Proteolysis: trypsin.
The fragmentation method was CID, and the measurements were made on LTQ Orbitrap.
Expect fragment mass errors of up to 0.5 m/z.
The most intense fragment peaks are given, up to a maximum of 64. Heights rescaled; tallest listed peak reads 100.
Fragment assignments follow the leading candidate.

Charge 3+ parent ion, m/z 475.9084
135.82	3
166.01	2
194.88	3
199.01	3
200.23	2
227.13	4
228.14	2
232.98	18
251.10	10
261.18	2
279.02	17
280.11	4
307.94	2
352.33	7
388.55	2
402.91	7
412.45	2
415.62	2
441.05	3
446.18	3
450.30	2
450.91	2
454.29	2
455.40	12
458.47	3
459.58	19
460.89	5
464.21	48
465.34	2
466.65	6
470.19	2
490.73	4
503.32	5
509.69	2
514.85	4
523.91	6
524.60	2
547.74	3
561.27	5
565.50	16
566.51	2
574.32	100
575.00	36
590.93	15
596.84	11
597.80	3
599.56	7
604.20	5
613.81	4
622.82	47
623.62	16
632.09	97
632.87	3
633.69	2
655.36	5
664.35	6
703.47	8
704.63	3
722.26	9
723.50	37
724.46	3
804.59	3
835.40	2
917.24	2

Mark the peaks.
503.32  y4
703.47  y6 +AE
804.59  y7 +T
402.91  y7 2+
459.58  y8 2+ +L
523.91  y9 2+ +E
574.32  y10 2+ +T
632.09  y11 2+ +D
279.02  b2 +YD
723.50  b6
565.50  y10-H2O 2+
622.82  y11-H2O 2+
251.10  a2
704.63  y6 isotope
724.46  b6 isotope

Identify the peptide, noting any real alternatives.
  YDTELTAEDLKK	0.99